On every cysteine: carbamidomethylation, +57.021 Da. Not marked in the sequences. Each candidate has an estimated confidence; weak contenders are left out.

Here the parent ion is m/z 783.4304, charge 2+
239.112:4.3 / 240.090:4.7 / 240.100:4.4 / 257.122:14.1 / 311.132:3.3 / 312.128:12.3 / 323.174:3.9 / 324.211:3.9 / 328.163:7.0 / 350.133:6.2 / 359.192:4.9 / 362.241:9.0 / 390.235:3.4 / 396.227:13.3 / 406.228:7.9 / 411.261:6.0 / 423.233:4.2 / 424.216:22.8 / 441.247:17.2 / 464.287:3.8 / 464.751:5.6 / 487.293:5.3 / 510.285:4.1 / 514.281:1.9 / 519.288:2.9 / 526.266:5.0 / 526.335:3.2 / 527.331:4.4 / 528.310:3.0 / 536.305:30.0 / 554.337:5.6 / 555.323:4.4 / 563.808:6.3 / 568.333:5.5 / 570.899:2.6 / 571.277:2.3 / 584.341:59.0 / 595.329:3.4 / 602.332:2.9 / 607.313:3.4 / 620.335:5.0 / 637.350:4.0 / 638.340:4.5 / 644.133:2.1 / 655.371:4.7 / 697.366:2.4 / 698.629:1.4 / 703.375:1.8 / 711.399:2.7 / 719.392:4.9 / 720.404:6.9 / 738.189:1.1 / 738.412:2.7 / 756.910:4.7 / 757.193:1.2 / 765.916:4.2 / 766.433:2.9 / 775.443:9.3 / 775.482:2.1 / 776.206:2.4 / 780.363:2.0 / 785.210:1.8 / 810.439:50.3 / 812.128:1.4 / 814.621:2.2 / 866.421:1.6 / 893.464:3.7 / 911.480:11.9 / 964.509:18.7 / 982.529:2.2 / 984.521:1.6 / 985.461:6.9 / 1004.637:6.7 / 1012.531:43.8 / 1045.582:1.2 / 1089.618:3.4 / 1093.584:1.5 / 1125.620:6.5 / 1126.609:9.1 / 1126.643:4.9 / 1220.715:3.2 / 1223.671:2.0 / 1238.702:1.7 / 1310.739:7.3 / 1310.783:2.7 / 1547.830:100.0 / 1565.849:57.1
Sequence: QQALLTTPEPPKDK
Chance of being right: 0.99
PTMs: none
Elemental formula: C69H116N18O23
Precursor mass error: +0.1 ppm
Share of listed intensity explained: 49%
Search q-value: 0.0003
Taxon: Caulobacter vibrioides
Cleavage: one end was not made by the enzyme
Peak labels: 239.112 = b2-H2O+, 240.100 = b2-NH3+, 257.122 = b2+, 311.132 = b3-NH3+, 328.163 = b3+, 390.235 = y3+, 423.233 = b4-H2O+, 424.216 = b4-NH3+, 441.247 = b4+, 487.293 = y4+, 526.335 = a5+, 554.337 = b5+, 584.341 = y5+, 655.371 = b6+, 719.392 = y13++, 738.412 = b7-H2O+, 810.439 = y7+, 893.464 = y8-H2O+, 911.480 = y8+, 964.509 = b9-H2O+, 982.529 = b9+, 1012.531 = y9+, 1125.620 = y10+, 1238.702 = y11+, 1565.849 = precursor+

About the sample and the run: Material from Caulobacter vibrioides NA1000 was analysed. Sample details: strain: NA1000; material: whole cells. Proteins were proteolysed with trypsin. Spectrometer: timsTOF Pro.